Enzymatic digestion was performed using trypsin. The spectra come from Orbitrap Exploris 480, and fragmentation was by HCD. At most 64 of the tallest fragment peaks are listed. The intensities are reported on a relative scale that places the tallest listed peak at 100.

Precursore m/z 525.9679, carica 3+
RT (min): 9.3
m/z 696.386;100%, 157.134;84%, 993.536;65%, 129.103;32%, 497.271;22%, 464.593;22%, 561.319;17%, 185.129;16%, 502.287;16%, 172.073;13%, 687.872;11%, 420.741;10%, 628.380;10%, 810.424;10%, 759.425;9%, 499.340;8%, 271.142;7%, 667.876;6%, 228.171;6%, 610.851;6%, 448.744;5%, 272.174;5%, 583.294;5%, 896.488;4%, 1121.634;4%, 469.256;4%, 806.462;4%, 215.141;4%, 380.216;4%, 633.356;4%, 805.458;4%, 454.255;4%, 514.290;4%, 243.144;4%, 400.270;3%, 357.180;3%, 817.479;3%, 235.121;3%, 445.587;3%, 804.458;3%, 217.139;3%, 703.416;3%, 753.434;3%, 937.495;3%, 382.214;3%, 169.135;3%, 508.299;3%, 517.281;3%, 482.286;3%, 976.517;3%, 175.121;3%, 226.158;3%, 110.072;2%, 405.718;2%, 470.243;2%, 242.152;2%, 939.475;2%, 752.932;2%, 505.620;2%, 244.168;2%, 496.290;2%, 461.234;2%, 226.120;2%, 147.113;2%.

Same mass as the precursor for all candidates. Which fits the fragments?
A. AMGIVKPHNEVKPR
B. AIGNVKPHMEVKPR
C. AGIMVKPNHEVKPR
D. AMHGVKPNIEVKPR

B, that is, AIGNVKPHMEVKPR. Compare the matched b and y ions: 7 for A, 20 for B, 9 for C and 6 for D.

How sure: 0.99
Ions assigned: 175.121 (y1), 272.174 (y2), 400.270 (y3), 499.340 (y4), 628.380 (y5), 759.425 (y6), 380.216 (y6^2), 896.488 (y7), 448.744 (y7^2), 993.536 (y8), 497.271 (y8^2), 1121.634 (y9), 561.319 (y9^2), 610.851 (y10^2), 667.876 (y11^2), 445.587 (y11^3), 696.386 (y12^2), 464.593 (y12^3), 752.932 (y13^2), 502.287 (y13^3), 185.129 (b2), 242.152 (b3), 817.479 (b8), 976.517 (y8-NH3), 687.872 (y12-NH3^2), 157.134 (a2), 172.073 (int. GN), 226.158 (int. KP), 228.171 (int. VK), 235.121 (int. PH), 271.142 (int. GNV), 110.072 (imm H), 753.434 (y13^2 13C)